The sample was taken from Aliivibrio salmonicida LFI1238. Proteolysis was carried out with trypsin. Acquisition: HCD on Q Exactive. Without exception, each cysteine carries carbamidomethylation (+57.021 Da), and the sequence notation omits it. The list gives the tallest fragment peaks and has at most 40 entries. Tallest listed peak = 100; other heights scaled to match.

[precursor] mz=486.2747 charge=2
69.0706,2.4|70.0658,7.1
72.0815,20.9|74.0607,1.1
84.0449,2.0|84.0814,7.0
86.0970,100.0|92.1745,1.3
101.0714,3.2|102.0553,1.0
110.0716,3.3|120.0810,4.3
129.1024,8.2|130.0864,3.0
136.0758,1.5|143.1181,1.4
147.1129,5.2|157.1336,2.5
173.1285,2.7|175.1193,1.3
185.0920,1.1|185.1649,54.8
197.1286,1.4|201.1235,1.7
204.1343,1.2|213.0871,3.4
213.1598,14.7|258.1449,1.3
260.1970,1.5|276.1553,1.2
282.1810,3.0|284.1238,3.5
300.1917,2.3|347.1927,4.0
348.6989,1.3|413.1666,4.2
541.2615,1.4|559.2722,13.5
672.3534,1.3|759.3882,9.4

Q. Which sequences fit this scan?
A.
1. IVSLPDAEK	99%

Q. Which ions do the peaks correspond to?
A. 147.11 y1+ +K | 276.16 y2+ +E | 347.19 y3+ +A | 559.27 y5+ +PD | 672.35 y6+ +L | 759.39 y7+ +S | 213.16 b2+ +IV | 300.19 b3+ +S | 129.10 y1-H2O+ | 130.09 y1-NH3+ | 258.14 y2-H2O+ | 541.26 y5-H2O+ | 282.18 b3-H2O+ | 185.16 a2+ | 173.13 SL-CO internal | 185.09 PD-CO internal | 201.12 SL internal | 213.09 PD internal | 284.12 PDA internal | 413.17 PDAE internal | 70.07 immonium P | 72.08 immonium V | 84.04 immonium E-H2O | 84.08 immonium K-NH3 | 86.10 immonium L/I | 102.06 immonium E